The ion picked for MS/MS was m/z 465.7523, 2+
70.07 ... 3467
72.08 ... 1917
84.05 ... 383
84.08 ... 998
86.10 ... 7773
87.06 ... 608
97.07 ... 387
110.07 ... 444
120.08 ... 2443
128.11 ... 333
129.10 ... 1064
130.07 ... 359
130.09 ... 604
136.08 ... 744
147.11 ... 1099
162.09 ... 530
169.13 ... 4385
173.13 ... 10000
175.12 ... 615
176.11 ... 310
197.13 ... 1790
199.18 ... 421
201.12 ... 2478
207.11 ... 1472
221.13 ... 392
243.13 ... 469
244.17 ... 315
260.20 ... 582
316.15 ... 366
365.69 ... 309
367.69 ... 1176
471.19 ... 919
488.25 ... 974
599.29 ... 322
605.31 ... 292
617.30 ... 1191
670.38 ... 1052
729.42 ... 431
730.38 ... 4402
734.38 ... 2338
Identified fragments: imm. E-H2O (84.05), imm. K-NH3 (84.08), imm. L/I (86.10), y1-H2O (129.10), y1-NH3 (130.09), y1 (147.11), a2 (173.13), b2 (201.12), int(LE) (243.13), y2 (260.20), y5(2+) (365.69), int(LEC[+125.0477]) (471.19), y3 (488.25), y4-H2O (599.29), y4 (617.30), y5 (730.38)
First choice: SLLEC[+125.0477]LK (0.98)
PTMs: N-ethylmaleimide on C5
Elemental formula: C41H71N9O13S
Calculated mass: 929.4892 Da
Precursor error: +0.9 ppm
Intensity explained: 56%
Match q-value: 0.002
Organism: Drosophila melanogaster
Observed mass: 929.490 Da
Residues whose order the peaks leave open: S1-L2

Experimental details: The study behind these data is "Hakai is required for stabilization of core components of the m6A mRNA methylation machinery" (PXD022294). Species of origin: Drosophila melanogaster. The sample: strain: S2R+; material: cells; genotype: control knockdown (lacZ dsRNA). Protease used: trypsin. Instrument: Q Exactive Plus (fragmentation by HCD).